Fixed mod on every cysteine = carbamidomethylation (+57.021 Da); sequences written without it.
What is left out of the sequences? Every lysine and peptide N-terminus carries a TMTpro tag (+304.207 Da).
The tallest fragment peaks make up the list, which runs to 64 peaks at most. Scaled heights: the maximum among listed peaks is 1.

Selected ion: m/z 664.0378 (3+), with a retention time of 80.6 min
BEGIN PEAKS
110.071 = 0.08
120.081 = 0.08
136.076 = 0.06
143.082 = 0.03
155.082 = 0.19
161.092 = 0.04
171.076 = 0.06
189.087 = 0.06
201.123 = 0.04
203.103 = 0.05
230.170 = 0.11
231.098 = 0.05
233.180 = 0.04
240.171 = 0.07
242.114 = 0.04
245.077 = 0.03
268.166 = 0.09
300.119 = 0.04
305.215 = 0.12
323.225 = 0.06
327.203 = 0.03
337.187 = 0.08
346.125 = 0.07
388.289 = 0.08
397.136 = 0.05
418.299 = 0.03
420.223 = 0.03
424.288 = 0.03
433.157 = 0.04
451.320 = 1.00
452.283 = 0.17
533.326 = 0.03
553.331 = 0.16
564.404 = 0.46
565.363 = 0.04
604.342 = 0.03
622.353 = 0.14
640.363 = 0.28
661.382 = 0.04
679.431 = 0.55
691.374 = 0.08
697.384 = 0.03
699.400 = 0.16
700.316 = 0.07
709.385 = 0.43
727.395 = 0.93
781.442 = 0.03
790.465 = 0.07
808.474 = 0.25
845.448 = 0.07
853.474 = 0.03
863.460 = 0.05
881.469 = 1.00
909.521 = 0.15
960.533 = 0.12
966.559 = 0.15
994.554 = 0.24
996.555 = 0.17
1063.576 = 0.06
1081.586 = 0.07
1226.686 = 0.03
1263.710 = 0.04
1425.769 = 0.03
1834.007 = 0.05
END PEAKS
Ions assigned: {"120.081": "imm F", "155.082": "internal-PG", "161.092": "internal-TS-CO", "171.076": "internal-TS-H2O", "189.087": "internal-TS", "201.123": "internal-LS", "203.103": "internal-TE-CO", "231.098": "internal-TE", "242.114": "internal-SPG", "245.077": "internal-ED", "268.166": "internal-PGL", "305.215": "intact tag", "346.125": "internal-TED", "424.288": "a(1)", "433.157": "internal-STED", "451.320": "y(1)", "452.283": "b(1)", "553.331": "b(2)", "564.404": "y(2)", "622.353": "b(3)-H2O", "640.363": "b(3)", "679.431": "y(3)", "699.400": "a(4)", "709.385": "b(4)-H2O", "727.395": "b(4)", "790.465": "y(4)-H2O", "808.474": "y(4)", "853.474": "a(6)", "863.460": "b(6)-H2O", "881.469": "b(6)", "909.521": "y(5)", "966.559": "a(7)", "994.554": "b(7)", "996.555": "y(6)", "1063.576": "b(8)-H2O", "1081.586": "b(8)", "1263.710": "y(9)"}
Possible sequences:
1. FTSSPGLSTEDLK (0.99)
Modified residues: only the fixed ones
Precursor error: +0.0 ppm
Matched intensity: 84%
Bond coverage: 11 of 12
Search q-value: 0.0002
Source protein: Peripheral plasma membrane protein CASK (Cask, Q62915)
Protein's organism: Rattus norvegicus
Observed mass: 1989.092 Da

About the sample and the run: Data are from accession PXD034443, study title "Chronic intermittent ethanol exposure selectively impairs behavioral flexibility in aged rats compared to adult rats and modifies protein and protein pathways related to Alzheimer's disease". The sample was prepared from Rattus norvegicus. Recorded for this sample: material: hippocampus; time: young adult (8 weeks old at start); tmt mix: ethanol gavage and water gavage rats; fraction: 5. The proteins underwent trypsin digestion. The instrument was Q Exactive HF.